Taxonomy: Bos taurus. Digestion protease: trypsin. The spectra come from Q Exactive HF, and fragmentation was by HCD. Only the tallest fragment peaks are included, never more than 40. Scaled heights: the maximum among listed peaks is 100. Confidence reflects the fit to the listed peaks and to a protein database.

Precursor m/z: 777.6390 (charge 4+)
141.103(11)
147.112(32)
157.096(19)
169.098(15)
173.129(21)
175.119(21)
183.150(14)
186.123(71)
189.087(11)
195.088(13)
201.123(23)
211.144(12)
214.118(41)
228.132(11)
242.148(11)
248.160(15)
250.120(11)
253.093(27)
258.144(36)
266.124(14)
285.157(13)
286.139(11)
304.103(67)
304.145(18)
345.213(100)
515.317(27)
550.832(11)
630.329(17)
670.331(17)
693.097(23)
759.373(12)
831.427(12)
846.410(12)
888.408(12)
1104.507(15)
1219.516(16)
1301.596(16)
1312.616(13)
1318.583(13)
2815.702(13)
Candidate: NVAGHYISPFHDIPLKVDSEEEN(deam)GIPTK (probable, 85%); else something else (outside chance, 15%)
Modifications: deamidation on N23 | Calculated monoisotopic mass: 3106.5247 Da | Error: +0.7 ppm | Share of listed intensity explained: 61% | Bond coverage: 10 of 27 | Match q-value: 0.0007 | Taxon: Bos taurus | Observed mass: 3106.527 Da
Peak annotations:
147.112  y1
173.129  internal-IS-28
183.150  internal-IP-28
186.123  a2
195.088  internal-GH
201.123  internal-IS
211.144  internal-IP
214.118  b2
228.132  internal-VAG
248.160  y2
253.093  internal-HD
266.124  internal-AGH
285.157  b3
286.139  internal-N(deam)GI
345.213  y3
515.317  y5
630.329  b17^3
831.427  b15^2
1104.507  y10
1219.516  y11
1301.596  y12-17
1318.583  y12